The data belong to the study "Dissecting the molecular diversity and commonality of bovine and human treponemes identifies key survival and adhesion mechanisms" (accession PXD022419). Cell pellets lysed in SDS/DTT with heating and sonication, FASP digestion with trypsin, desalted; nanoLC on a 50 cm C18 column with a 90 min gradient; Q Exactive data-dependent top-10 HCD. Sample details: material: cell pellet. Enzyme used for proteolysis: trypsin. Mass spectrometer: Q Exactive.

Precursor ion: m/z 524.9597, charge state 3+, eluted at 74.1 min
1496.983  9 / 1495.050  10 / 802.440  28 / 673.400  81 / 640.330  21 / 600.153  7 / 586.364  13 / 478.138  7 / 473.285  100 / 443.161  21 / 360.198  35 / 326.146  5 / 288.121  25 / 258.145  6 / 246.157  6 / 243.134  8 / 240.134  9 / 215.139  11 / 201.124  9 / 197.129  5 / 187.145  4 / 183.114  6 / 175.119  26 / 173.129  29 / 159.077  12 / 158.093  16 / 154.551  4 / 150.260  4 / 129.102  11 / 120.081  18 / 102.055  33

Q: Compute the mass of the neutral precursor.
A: M = (m/z − 1.00728) × 3 = 1571.857 Da.

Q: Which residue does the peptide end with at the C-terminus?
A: Arginine (R)

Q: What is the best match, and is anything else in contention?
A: VGTITGEIESILNAR
Reliability: firm

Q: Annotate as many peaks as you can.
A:
y1 175.12
y2 246.16
y3 360.20
y4 473.29
y5 586.36
y6 673.40
y7 802.44
b3 258.15
y1-NH3 158.09
b3-H2O 240.13
b7-H2O 640.33
a2 129.10
int GT 159.08
int SI-CO 173.13
int SI-H2O 183.11
int TI-CO 187.15
int TI-H2O 197.13
int SI 201.12
int TI 215.14
int EI 243.13
int TGE 288.12
Imm-E 102.06